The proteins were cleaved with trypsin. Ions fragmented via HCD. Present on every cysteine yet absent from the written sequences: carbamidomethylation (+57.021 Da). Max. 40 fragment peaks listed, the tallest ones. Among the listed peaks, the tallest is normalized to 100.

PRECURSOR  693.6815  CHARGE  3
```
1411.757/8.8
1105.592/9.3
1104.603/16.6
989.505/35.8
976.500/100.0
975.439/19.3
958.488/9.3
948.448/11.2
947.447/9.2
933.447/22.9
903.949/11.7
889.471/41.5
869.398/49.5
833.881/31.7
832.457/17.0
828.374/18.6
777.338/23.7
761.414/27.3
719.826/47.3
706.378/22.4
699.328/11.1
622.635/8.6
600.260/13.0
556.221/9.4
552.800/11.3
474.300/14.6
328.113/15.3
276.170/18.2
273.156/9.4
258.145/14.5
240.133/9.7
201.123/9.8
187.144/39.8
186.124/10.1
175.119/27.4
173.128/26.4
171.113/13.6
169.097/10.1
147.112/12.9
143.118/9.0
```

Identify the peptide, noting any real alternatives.
KGSPDDVEFKSGAGTELSVR
Match confidence: 99%
Alternative assignments: none in contention

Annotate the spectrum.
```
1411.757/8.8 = ?
1105.592/9.3 = ?
1104.603/16.6 = y11
989.505/35.8 = ?
976.500/100.0 = y10
975.439/19.3 = b9
958.488/9.3 = y10-H2O
948.448/11.2 = ?
947.447/9.2 = y18(2+)
933.447/22.9 = ?
903.949/11.7 = y17(2+)
889.471/41.5 = y9
869.398/49.5 = ?
833.881/31.7 = ?
832.457/17.0 = y8
828.374/18.6 = b8
777.338/23.7 = ?
761.414/27.3 = y7
719.826/47.3 = ?
706.378/22.4 = ?
699.328/11.1 = b7
622.635/8.6 = ?
600.260/13.0 = b6
556.221/9.4 = int. PDDVE
552.800/11.3 = y11(2+)
474.300/14.6 = y4
328.113/15.3 = int. PDD
276.170/18.2 = int. FK
273.156/9.4 = b3
258.145/14.5 = ?
240.133/9.7 = ?
201.123/9.8 = int. LS
187.144/39.8 = ?
186.124/10.1 = b2
175.119/27.4 = y1
173.128/26.4 = int. LS-CO
171.113/13.6 = ?
169.097/10.1 = b2-NH3
147.112/12.9 = ?
143.118/9.0 = ?
```

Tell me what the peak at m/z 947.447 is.
Identity of m/z 947.447: y18(2+) - the last 18 residues (SPDDVEFKSGAGTELSVR), charge 2+.